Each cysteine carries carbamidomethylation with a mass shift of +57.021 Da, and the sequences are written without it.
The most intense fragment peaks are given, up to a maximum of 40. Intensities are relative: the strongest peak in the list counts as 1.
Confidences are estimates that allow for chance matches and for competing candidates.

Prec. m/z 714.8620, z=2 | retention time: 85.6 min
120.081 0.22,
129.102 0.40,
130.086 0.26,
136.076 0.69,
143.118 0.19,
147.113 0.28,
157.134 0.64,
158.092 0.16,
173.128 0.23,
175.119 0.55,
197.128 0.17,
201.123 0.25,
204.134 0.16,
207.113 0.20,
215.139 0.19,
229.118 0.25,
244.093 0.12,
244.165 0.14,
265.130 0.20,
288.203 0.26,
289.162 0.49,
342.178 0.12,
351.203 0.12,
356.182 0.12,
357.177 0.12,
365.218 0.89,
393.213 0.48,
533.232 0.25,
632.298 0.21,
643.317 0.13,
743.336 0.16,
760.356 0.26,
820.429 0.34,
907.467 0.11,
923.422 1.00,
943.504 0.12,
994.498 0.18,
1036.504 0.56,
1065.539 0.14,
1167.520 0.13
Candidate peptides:
1. [-17.0265]-QPAILYQVEDNR, 99%
PTMs: cyclisation to pyroglutamate on the N-terminus; Molecular formula: C63H97N17O21; Taxon: Homo sapiens; Measured neutral mass: 1427.709 Da; Stretches of unproven order: Q1-I4, E9-D10
Identified fragments:
mz,ion
136.076,imm(Y)
158.092,y1-NH3
175.119,y1
201.123,int VE-CO
229.118,int VE
289.162,y2
357.177,int QVE
365.218,a4
393.213,b4
533.232,y4
632.298,y5
743.336,y6-NH3
760.356,y6
923.422,y7
1036.504,y8

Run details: Sample source (organism): Homo sapiens. Sample conditions: clinical group: histologically normal; time: fetal; material: brain; extract: basic reversed-phase peptide fractionation; method: basic reversed-phase fractionation, LTQ Orbitrap Elite; fraction: 04. The proteins underwent trypsin digestion. Ion dissociation was performed by HCD.